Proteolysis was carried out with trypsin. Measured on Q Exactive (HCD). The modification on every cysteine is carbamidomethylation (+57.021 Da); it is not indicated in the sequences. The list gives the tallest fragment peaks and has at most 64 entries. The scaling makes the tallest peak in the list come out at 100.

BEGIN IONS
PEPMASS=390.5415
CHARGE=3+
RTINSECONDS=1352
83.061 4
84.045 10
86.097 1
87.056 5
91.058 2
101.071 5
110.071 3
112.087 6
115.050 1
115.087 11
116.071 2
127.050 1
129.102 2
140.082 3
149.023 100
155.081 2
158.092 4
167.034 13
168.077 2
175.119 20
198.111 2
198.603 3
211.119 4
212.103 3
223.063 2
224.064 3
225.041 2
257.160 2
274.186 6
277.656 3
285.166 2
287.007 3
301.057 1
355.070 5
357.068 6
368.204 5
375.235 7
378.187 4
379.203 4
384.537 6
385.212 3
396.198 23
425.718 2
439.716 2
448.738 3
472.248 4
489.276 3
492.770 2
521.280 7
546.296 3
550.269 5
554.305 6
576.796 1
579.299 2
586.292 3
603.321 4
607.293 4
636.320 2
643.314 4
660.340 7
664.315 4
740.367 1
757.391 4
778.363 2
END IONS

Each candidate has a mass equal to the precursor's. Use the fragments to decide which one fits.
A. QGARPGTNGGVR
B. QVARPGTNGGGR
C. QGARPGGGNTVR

The peptide is QGARPGGGNTVR (C).

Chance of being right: 99%
Annotated peaks: 396.198 (b4-NH3); 175.119 (y1); 84.045 (immonium Q-NH3); 375.235 (y3); 660.340 (y7); 521.280 (y11^2); 384.537 (parent-H2O^3); 112.087 (immonium R-NH3); 274.186 (y2); 87.056 (immonium N); 101.071 (a1); 368.204 (int RPGG); 550.269 (b6-NH3); 158.092 (a2); 664.315 (b8-NH3); 757.391 (y8); 379.203 (y8^2); 643.314 (y7-NH3); 607.293 (b7-NH3); 603.321 (y6); 472.248 (y4-NH3); 198.603 (b4-NH3^2); 489.276 (y4); 448.738 (y9-NH3^2); 546.296 (y5); 586.292 (y6-NH3); 212.103 (int PGG); 285.166 (int GAR); 439.716 (b10-H2O^2); 492.770 (y10^2); 168.077 (b2-H2O); 257.160 (y2-NH3); 778.363 (b9-NH3); 198.111 (b4-H2O^2); 740.367 (y8-NH3)